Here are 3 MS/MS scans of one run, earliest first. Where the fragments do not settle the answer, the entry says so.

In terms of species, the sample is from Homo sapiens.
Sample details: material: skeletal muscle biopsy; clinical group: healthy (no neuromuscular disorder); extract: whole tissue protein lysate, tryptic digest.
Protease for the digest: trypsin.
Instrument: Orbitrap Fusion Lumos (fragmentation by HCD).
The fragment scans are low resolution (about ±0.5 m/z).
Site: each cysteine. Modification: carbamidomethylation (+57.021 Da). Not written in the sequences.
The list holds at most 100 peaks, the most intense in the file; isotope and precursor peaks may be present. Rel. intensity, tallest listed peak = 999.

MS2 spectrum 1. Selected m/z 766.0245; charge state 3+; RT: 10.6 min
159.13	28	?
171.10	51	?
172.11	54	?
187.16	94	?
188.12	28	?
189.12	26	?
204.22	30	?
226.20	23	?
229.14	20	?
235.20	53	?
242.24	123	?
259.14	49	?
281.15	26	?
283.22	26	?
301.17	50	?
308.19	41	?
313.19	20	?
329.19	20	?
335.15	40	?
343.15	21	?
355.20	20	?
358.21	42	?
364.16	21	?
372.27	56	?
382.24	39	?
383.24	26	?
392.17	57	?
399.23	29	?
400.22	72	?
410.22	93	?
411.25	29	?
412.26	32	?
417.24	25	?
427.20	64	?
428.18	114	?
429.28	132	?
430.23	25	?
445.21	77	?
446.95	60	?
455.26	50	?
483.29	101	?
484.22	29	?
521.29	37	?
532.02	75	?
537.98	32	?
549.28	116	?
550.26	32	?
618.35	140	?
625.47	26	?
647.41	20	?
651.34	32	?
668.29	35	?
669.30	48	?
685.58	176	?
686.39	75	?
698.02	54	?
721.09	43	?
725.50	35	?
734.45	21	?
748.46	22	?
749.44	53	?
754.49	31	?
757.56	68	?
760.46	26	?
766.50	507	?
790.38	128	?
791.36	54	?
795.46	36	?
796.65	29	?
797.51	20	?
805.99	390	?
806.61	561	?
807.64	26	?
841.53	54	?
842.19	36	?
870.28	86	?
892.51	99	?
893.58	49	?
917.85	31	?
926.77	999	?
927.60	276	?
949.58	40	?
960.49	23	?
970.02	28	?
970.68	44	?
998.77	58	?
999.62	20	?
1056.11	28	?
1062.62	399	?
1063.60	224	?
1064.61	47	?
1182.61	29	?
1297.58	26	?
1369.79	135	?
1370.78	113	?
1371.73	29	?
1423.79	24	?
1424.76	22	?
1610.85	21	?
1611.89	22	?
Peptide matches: not identified

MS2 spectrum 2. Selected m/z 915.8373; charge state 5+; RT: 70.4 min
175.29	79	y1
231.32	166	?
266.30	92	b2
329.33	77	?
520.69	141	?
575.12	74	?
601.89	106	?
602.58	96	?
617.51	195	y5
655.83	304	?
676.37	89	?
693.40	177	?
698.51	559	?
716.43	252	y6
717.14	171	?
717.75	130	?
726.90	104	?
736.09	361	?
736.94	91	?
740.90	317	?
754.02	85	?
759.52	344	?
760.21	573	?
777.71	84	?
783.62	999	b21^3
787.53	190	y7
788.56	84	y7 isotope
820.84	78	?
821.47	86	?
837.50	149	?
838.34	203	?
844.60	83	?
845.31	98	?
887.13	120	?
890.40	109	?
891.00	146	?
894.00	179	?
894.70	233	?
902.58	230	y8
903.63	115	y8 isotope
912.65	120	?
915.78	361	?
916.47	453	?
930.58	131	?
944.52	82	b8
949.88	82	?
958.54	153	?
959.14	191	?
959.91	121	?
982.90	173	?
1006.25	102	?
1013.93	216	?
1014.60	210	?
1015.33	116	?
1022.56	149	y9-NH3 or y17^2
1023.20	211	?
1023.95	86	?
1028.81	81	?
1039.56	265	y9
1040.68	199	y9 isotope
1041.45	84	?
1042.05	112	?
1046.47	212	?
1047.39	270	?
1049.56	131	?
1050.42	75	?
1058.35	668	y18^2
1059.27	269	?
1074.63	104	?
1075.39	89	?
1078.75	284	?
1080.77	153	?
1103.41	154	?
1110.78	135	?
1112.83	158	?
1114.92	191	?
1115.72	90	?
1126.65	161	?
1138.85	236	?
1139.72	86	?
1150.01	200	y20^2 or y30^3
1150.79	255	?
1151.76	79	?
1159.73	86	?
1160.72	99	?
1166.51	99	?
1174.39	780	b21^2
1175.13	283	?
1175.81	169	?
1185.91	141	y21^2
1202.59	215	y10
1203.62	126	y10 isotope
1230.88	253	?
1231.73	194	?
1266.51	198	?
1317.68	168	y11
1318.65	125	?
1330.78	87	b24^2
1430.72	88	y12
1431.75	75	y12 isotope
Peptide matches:
#1 KHEAFESDLAAHQ(deam)DRVEQIAAIAQELNELDYHDAVNVNDR | 45%
#2 KHEAFESDLAAHQDRVEQIAAIAQ(deam)ELNELDYHDAVNVNDR | 20%
#3 KHEAFESDLAAHQDRVEQ(deam)IAAIAQELNELDYHDAVNVNDR | 10%
#4 KHEAFESDLAAHQDR(cit)VEQIAAIAQELNELDYHDAVNVNDR | 5%

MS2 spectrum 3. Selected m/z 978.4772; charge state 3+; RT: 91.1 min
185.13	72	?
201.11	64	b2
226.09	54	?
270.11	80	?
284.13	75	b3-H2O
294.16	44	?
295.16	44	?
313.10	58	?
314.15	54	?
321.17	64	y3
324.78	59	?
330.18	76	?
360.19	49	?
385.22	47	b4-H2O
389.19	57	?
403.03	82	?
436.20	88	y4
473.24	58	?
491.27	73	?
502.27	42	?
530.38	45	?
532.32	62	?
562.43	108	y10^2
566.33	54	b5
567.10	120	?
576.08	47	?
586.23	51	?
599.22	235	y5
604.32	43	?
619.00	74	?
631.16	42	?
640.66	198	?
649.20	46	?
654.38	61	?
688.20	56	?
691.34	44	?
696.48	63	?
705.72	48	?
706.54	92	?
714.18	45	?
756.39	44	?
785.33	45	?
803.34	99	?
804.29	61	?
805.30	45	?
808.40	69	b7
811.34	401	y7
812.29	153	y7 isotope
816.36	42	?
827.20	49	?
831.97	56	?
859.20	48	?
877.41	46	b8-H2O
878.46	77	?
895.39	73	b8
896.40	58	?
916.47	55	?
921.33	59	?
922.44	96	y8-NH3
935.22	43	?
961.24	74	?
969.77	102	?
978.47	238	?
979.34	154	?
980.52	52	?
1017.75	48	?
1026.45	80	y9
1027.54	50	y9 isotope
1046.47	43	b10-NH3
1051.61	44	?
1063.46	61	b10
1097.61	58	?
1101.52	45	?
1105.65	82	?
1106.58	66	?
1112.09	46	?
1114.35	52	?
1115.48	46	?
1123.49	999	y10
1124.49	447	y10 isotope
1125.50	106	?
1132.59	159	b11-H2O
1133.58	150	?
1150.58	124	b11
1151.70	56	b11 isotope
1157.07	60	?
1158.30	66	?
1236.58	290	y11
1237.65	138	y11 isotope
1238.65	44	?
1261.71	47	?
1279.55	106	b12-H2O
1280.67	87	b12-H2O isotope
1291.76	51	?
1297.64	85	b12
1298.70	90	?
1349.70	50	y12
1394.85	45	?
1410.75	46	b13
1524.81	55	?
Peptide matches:
#1 VTTTYNQSPASFLSSILPSQPDYN(deam)SSK | 98%
Elemental formula: C129H197N31O47
Mass error: +4.1 ppm
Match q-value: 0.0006
Order not shown by the fragments: V1-T2, T3-Y5, N6-Q7, P9-A10, S19-Q20, P21-D22, S25-K27